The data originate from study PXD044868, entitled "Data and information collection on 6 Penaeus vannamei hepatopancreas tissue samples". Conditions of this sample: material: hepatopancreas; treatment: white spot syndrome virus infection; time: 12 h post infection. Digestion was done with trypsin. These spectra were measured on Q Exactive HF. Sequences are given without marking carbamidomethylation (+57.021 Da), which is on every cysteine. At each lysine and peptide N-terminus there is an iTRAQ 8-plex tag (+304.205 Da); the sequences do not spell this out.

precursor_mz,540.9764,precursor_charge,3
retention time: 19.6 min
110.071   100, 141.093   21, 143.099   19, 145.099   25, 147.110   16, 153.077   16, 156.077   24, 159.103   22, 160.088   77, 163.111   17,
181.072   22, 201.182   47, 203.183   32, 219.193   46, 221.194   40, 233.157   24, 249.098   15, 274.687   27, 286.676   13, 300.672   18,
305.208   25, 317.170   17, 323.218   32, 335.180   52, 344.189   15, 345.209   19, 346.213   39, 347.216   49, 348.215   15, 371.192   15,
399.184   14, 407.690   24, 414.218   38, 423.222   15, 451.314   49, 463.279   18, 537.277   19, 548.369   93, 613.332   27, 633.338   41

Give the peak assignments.
110.07 immonium H, 548.37 y2, 335.18 b4-H2O++, 451.31 y1, 414.22 b6-H2O++, 274.69 y2++, 305.21 cleaved tag, 537.28 b8++, 463.28 b2, 300.67 b3++, 344.19 b4++, 423.22 b6++

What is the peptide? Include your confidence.
- TGHSGTLDPK, 0.99

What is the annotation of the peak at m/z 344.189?
The ion b4++ accounts for m/z 344.189: the first 4 residues (TGHS), charge 2+.

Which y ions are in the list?
y1 and y2.

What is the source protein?
Putative H/ACA ribonucleoprotein complex subunit 4 (C7M84_023889, A0A3R7PDN5), residues 110 to 119.